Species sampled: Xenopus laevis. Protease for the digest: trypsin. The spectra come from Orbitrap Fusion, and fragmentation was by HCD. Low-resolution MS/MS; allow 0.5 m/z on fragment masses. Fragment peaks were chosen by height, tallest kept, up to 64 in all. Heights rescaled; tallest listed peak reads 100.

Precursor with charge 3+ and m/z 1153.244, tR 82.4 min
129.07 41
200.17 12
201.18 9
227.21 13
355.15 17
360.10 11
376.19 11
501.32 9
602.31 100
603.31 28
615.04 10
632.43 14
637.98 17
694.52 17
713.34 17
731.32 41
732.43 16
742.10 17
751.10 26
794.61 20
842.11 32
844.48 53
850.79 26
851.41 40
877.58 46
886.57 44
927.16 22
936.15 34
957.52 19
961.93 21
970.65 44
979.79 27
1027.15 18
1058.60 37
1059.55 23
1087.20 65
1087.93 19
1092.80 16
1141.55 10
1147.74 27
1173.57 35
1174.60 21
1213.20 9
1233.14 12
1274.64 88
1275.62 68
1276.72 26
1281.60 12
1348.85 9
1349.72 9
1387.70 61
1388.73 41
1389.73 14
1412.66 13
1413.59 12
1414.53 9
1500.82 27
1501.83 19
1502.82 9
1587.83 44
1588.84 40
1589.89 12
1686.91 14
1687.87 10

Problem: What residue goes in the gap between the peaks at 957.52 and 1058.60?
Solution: Spacing 101.08 -> threonine (T), residue mass 101.05.

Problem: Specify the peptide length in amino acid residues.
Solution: 35 residues in total.

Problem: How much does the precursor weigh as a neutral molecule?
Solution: Result 3456.710 Da; calc: (m/z − 1.00728) × 3.

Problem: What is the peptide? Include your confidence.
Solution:
#1 KAPGFGGFGSSGGSSMSNSAVSLITDTIIEPEKTK 0.99

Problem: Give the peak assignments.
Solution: 129.07 -> y1-18 | 200.17 -> b2 | 376.19 -> y3 | 501.32 -> b5 | 602.31 -> y5 | 603.31 -> y5+i | 637.98 -> y11(2+) | 694.52 -> y12(2+) | 713.34 -> y6-18 | 731.32 -> y6 | 732.43 -> y6+i | 751.10 -> y13(2+) | 794.61 -> y14(2+) | 844.48 -> y7 | 850.79 -> b19(2+) | 877.58 -> b20-18(2+) | 886.57 -> b20(2+) | 936.15 -> b21(2+) | 957.52 -> y8 | 979.79 -> b22(2+) or y18(2+) | 1027.15 -> b23-18(2+) | 1058.60 -> y9 | 1059.55 -> y9+i | 1087.20 -> y33(3+) | 1092.80 -> b24(2+) | 1173.57 -> y10 | 1174.60 -> y10+i | 1233.14 -> y24(2+) | 1274.64 -> y11 | 1275.62 -> y11+i | 1281.60 -> b15 | 1348.85 -> y27(2+) | 1387.70 -> y12 | 1388.73 -> y12+i | 1412.66 -> b16 | 1413.59 -> b16+i | 1500.82 -> y13 | 1501.83 -> y13+i | 1587.83 -> y14 | 1588.84 -> y14+i | 1686.91 -> y15 | 1687.87 -> y15+i

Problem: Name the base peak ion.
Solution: The ion at m/z 602.31 is y5, corresponding to the last 5 residues (PEKTK), charge 1+.

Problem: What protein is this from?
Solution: Coatomer subunit delta (XELAEV_18035401mg, A0A974HCE7), residues 180 to 214 (other genes whose proteins hold it: 1).

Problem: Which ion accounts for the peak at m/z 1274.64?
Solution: m/z 1274.64, ion y11, the last 11 residues (TDTIIEPEKTK), charge 1+.

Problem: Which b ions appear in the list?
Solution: b2, b5, b15, b16, b19, b20, b21 and b24.